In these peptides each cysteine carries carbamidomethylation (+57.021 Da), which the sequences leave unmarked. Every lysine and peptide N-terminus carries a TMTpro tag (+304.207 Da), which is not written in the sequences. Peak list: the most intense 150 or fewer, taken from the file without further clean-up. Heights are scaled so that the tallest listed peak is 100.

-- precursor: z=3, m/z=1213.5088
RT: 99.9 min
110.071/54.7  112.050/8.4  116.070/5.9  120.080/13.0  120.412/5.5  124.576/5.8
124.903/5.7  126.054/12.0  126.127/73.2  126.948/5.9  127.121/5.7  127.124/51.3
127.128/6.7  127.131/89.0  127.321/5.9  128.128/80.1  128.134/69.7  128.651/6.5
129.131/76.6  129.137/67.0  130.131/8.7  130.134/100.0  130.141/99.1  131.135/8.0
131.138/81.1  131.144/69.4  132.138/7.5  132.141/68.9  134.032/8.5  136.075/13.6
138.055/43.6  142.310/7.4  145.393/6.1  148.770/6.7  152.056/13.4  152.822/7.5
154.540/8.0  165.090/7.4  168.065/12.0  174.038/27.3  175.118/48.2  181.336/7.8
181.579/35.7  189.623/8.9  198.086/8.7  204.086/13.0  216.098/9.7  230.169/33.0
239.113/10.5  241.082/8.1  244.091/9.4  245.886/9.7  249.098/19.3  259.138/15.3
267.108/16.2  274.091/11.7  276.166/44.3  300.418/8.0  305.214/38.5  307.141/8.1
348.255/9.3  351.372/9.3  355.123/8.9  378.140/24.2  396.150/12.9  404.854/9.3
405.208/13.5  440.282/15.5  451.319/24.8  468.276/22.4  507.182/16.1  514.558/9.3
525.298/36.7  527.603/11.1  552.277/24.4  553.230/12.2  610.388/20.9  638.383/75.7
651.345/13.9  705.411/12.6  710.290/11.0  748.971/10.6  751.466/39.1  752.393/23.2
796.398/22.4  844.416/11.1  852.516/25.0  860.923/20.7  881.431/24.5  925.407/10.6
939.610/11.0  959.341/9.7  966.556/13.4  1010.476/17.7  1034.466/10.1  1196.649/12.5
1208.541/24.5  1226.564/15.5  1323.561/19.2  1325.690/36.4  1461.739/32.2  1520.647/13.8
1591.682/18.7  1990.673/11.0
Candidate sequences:
1) YGLLTNTEEHEEMAS(ph)QDS(ph)EEETVFETR 99%
PTMs: phosphorylation on S15 and phosphorylation on S18; Calculated monoisotopic mass: 3637.5017 Da; Error: +0.8 ppm; Cleavages seen: 18 of 26; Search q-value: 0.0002; From protein: Protein FAM174C (Fam174c, Q9DAZ5); Taxon: Mus musculus; Residues whose order the peaks leave open: T7-E8, H10-E11, M13-E19
Assignments: 110.071 Imm-H, 120.080 Imm-F, 126.127 reporter, 127.121 reporter, 127.124 reporter, 127.128 reporter, 127.131 reporter, 128.128 reporter, 128.134 reporter, 129.131 reporter, 129.137 reporter, 130.131 reporter, 130.134 reporter, 130.141 reporter, 131.135 reporter, 131.138 reporter, 131.144 reporter, 132.138 reporter, 132.141 reporter, 136.075 Imm-Y, 175.118 y1, 198.086 internal TN-H2O, 216.098 internal TN, 239.113 internal EH-CO, 244.091 internal QD, 249.098 internal EH-H2O, 259.138 y2-NH3, 267.108 internal EH, 276.166 y2, 305.214 intact tag, 378.140 internal EEH-H2O, 396.150 internal EEH, 405.208 y3, 440.282 a1, 468.276 b1, 525.298 b2, 552.277 y4, 610.388 a3, 638.383 b3, 651.345 y5, 751.466 b4, 752.393 y6, 796.398 b11 2+, 852.516 b5, 860.923 b12 2+, 881.431 y7, 966.556 b6, 1010.476 y8, 1196.649 b8, 1208.541 y10-H3PO4, 1323.561 y11-H3PO4, 1325.690 b9

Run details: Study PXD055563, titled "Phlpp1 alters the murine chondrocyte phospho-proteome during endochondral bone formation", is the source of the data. Source organism: Mus musculus. Sample details: material: chondrocytes; extract: phosphopeptide enriched (Fe-NTA); fraction: 01. Digest: trypsin. Spectrometer: Orbitrap Fusion Lumos.